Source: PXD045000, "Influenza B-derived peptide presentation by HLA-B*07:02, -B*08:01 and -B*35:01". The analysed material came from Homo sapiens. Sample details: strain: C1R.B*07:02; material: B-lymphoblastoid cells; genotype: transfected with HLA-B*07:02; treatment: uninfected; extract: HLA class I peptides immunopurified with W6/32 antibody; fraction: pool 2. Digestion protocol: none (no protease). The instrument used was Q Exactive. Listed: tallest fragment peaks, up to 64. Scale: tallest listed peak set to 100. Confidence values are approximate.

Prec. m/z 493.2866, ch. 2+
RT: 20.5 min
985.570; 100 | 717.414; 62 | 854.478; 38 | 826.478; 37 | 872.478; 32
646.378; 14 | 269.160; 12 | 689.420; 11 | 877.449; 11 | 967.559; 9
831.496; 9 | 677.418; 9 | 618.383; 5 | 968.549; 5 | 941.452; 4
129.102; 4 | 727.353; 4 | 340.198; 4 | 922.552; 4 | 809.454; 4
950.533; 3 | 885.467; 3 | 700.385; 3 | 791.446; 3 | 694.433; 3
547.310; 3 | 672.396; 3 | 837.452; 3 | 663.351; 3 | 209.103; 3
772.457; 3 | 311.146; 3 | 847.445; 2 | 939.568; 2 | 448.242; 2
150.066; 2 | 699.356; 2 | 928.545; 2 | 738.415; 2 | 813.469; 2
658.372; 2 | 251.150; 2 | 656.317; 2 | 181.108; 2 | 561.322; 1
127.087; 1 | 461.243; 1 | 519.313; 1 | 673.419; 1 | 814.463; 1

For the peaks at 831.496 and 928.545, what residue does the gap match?
The two peaks differ by 97.049; this matches proline (P), residue mass 97.053.

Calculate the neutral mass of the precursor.
984.559 Da. Working: subtract the proton mass 1.00728 from the m/z, then multiply by 2.

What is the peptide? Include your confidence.
GPHRVVAHL
Estimated confidence: very high

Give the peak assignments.
269.160 is y2 | 340.198 is y3 | 694.433 is y6 | 831.496 is y7 | 928.545 is y8 | 448.242 is b4 | 547.310 is b5 | 646.378 is b6 | 717.414 is b7 | 854.478 is b8 | 251.150 is y2-H2O | 814.463 is y7-NH3 | 700.385 is b7-NH3 | 837.452 is b8-NH3 | 127.087 is a2 | 519.313 is a5 | 618.383 is a6 | 689.420 is a7 | 826.478 is a8 | 985.570 is p

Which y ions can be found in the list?
y2, y3, y6, y7 and y8.

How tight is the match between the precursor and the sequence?
The mass error is -3.1 ppm, as the calculated m/z is 493.2881.

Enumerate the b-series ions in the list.
b4, b5, b6, b7 and b8.

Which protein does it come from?
Tudor-interacting repair regulator protein (NUDT16L1, Q9BRJ7), residues 104 to 112.